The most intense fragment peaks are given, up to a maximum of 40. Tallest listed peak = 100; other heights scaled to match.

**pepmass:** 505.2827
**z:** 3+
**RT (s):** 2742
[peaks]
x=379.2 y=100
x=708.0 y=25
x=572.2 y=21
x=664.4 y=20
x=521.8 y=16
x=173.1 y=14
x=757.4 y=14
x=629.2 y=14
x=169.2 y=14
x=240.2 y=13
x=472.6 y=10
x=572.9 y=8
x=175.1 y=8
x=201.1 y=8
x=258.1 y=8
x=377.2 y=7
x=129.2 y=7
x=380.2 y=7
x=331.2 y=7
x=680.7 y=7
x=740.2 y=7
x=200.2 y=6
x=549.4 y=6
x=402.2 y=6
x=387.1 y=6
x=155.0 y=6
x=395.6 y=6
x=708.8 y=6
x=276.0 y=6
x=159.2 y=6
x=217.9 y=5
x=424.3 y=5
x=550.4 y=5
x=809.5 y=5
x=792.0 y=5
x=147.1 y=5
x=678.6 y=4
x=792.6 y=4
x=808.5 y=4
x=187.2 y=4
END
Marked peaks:
y(1) +R 175.1
y(2) +R 331.2
y(9)++ 521.8
y(10)++ +T 572.2
y(11)++ +L 629.2
y(12)++ +A 664.4
y(13)++ +S 708.0
y(13)+++ 472.6
b(2) +VS 187.2
b(3) +A 258.1
b(8)++ 379.2
b(3)-H2O 240.2
a(2) 159.2
y(6) or b(8) 757.4
Candidate peptides:
1. VSALTGLDPETVRR	99%
Modifications: none
Precursor mass error: +0.2 ppm
Intensity explained: 61%
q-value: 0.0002
Precursor neutral mass: 1512.826 Da
Residues whose order the peaks leave open: G6-D8, P9-V12

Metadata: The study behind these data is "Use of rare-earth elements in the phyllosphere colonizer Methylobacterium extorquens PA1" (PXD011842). Sample species: Methylorubrum extorquens PA1. Sample conditions: strain: PA1; material: bacterial cells. Proteolysis was carried out with trypsin. Tandem mass spectra were obtained on Orbitrap Fusion by means of HCD fragmentation. Low-resolution MS/MS; allow 0.5 m/z on fragment masses.